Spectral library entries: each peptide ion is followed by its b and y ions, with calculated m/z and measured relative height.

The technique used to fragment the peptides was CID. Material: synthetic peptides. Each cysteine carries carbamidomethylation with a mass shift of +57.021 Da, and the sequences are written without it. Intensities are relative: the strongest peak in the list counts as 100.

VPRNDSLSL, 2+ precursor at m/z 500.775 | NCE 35
(197.128, 1) b2
(219.134, 50) y2
(234.140, 1) b4(2+)
(332.218, 2) y3
(335.169, 1) b6(2+)
(353.230, 2) b3
(391.711, 8) b7(2+)
(419.250, 2) y4
(435.227, 36) b8(2+)
(451.241, 18) y8(2+)
(467.272, 1) b4
(534.277, 1) y5
(582.299, 7) b5
(648.320, 1) y6
(669.331, 10) b6
(782.416, 100) b7
(804.421, 2) y7
(869.448, 19) b8
(901.474, 5) y8

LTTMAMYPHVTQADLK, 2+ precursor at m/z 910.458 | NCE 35
(260.197, 3) y2
(316.187, 3) b3
(375.224, 1) y3
(446.261, 2) y4
(447.227, 1) b4
(456.251, 2) y8(2+)
(518.264, 5) b5
(523.744, 1) b9(2+)
(573.278, 2) b10(2+)
(574.320, 2) y5
(586.309, 2) y10(2+)
(623.802, 1) b11(2+)
(649.305, 7) b6
(651.829, 3) y11(2+)
(675.367, 12) y6
(687.348, 6) y12(2+)
(723.349, 2) b13(2+)
(752.868, 4) y13(2+)
(774.436, 6) y7
(780.863, 5) b14(2+)
(803.392, 16) y14(2+)
(812.368, 9) b7
(853.916, 6) y15(2+)
(1008.547, 100) y9
(1046.480, 4) b9
(1145.548, 11) b10
(1171.611, 36) y10
(1246.596, 6) b11
(1302.651, 19) y11
(1373.688, 9) y12
(1374.654, 8) b12
(1445.692, 3) b13
(1504.729, 1) y13
(1560.719, 15) b14
(1605.776, 1) y14
(1673.803, 4) b15

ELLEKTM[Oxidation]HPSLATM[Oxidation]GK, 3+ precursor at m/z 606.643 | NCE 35
(204.134, 2) y2
(243.134, 12) b2
(262.131, 1) y5(2+)
(307.181, 1) b5(2+)
(318.673, 1) y6(2+)
(351.170, 4) y3
(356.218, 6) b3
(362.189, 2) y7(2+)
(410.715, 100) y8(2+)
(431.223, 3) b7(2+)
(452.217, 6) y4
(479.245, 13) y9(2+)
(485.261, 5) b4
(499.752, 14) b8(2+)
(523.254, 11) y5
(548.279, 15) b9(2+)
(552.762, 20) y10(2+)
(591.795, 32) b10(2+)
(603.286, 3) y11(2+)
(613.356, 3) b5
(636.339, 21) y6
(667.334, 34) y12(2+)
(683.855, 3) b12(2+)
(714.403, 8) b6
(723.371, 30) y7
(731.855, 43) y13(2+)
(734.379, 3) b13(2+)
(788.397, 28) y14(2+)
(807.897, 6) b14(2+)
(820.423, 32) y8
(844.939, 8) y15(2+)
(861.439, 6) b7
(957.482, 3) y9
(998.498, 19) b8
(1095.550, 1) b9
(1205.565, 1) y11

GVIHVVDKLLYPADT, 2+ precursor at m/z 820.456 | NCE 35
(235.092, 1) y2
(270.181, 1) b3
(306.130, 1) y3
(403.182, 45) y4
(407.240, 3) b4
(481.295, 1) b9(2+)
(506.309, 8) b5
(518.271, 1) y9(2+)
(537.837, 1) b10(2+)
(566.246, 30) y5
(605.377, 5) b6
(617.340, 1) y11(2+)
(619.369, 5) b11(2+)
(667.895, 4) b12(2+)
(679.330, 2) y6
(685.869, 8) y12(2+)
(703.414, 9) b13(2+)
(720.404, 7) b7
(742.411, 2) y13(2+)
(760.927, 36) b14(2+)
(791.946, 1) y14(2+)
(792.414, 5) y7
(848.499, 3) b8
(920.509, 5) y8
(961.583, 5) b9
(1035.536, 4) y9
(1074.667, 42) b10
(1134.604, 10) y10
(1233.672, 3) y11
(1237.730, 100) b11
(1370.731, 1) y12
(1405.820, 1) b13
(1483.816, 1) y13

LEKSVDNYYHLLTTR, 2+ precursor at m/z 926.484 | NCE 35
(276.167, 2) y2
(371.229, 3) b3
(377.214, 13) y3
(452.256, 1) y7(2+)
(458.261, 6) b4
(475.235, 1) b8(2+)
(490.298, 20) y4
(557.329, 6) b5
(590.809, 2) y9(2+)
(603.382, 26) y5
(625.296, 1) b10(2+)
(648.323, 2) y10(2+)
(672.356, 30) b6
(681.838, 1) b11(2+)
(697.857, 4) y11(2+)
(738.380, 1) b12(2+)
(740.441, 48) y6
(741.373, 30) y12(2+)
(786.399, 5) b7
(805.420, 100) y13(2+)
(839.428, 1) b14(2+)
(869.942, 14) y14(2+)
(903.505, 50) y7
(949.463, 4) b8
(1066.568, 25) y8
(1112.526, 8) b9
(1180.611, 94) y9
(1249.585, 16) b10
(1295.638, 56) y10
(1362.669, 17) b11
(1394.706, 24) y11
(1475.753, 17) b12
(1481.738, 38) y12
(1576.801, 3) b13
(1609.833, 3) y13
(1677.848, 3) b14
(1738.876, 1) y14